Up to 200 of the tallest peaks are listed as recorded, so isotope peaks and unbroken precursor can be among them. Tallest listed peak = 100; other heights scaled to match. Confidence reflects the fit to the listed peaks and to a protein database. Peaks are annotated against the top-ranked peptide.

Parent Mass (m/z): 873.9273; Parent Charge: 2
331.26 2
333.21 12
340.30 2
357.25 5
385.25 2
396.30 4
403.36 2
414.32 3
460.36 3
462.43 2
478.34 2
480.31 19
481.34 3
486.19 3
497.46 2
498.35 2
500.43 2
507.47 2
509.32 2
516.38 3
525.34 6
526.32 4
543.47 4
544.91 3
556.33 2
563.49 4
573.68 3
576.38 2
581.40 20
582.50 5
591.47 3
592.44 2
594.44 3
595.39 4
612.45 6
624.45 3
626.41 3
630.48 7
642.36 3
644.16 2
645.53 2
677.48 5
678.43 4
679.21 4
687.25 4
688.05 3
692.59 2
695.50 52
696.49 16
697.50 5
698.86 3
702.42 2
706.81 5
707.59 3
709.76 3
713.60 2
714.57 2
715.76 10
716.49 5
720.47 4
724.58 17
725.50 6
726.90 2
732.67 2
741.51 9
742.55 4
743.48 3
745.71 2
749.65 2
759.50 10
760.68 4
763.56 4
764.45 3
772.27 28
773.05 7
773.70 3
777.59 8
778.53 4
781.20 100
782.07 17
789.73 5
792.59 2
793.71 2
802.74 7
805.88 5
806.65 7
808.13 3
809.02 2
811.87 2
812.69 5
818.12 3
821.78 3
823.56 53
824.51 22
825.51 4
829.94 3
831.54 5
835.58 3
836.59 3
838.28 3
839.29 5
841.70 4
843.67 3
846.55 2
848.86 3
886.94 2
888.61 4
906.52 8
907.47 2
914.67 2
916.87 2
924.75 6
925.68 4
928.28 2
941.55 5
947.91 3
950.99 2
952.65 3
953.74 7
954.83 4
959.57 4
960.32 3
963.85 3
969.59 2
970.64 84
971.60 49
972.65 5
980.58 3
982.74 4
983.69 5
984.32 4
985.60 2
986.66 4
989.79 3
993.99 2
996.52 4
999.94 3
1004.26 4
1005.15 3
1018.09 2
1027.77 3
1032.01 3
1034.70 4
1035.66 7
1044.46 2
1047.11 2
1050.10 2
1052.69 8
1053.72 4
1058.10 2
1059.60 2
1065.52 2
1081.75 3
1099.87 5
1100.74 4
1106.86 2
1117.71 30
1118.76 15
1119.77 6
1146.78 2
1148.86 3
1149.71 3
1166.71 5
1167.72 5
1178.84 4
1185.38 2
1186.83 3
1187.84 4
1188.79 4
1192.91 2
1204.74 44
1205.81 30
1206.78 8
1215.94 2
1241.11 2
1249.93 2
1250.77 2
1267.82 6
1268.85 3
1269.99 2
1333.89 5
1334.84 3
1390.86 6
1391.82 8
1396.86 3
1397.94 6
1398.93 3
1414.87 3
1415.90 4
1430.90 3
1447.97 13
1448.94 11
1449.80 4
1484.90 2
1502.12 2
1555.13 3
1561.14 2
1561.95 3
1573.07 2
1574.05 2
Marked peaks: 333.21 [y_3], 414.32 [b_5], 462.43 [y_4-H2O], 480.31 [y_4], 481.34 [y_4 M+1], 543.47 [b_6], 563.49 [y_5-H2O], 581.40 [y_5], 582.50 [y_5 M+1], 612.45 [b_7-H2O], 630.48 [b_7], 677.48 [y_6-H2O], 695.50 [y_6], 696.49 [y_6 M+1], 715.76 [y_13-H2O 2+], 724.58 [y_13 2+], 759.50 [b_8-H2O], 760.68 [b_8-H2O M+1], 772.27 [y_14-H2O 2+], 777.59 [b_8], 778.53 [b_8 M+1], 781.20 [y_14 2+], 823.56 [y_7], 824.51 [y_7 M+1], 952.65 [y_8-H2O], 970.64 [y_8], 971.60 [y_8 M+1], 1035.66 [b_10-NH3], 1052.69 [b_10], 1053.72 [b_10 M+1], 1117.71 [y_9], 1118.76 [y_9 M+1], 1149.71 [b_11-NH3], 1166.71 [b_11], 1204.74 [y_10], 1205.81 [y_10 M+1], 1267.82 [b_12], 1268.85 [b_12 M+1], 1390.86 [y_12], 1414.87 [b_13], 1447.97 [y_13], 1448.94 [y_13 M+1]
Sequence: SVLGGESFFQNTFSAR
Posterior probability: 99%
Mods: none; Chemical formula: C78H115N21O25; Intensity explained: 58%

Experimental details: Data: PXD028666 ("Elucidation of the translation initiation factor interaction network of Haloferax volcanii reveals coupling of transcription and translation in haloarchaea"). The sample originates from Haloferax volcanii. Sample conditions: material: cytoplasmic extract, nickel affinity eluate; extract: His6-tag co-affinity isolation, tryptic digest. enzyme=trypsin. For these measurements the instrument was LTQ Orbitrap Velos and fragmentation was done by CID. MS2 resolution: low (0.5 m/z tolerance).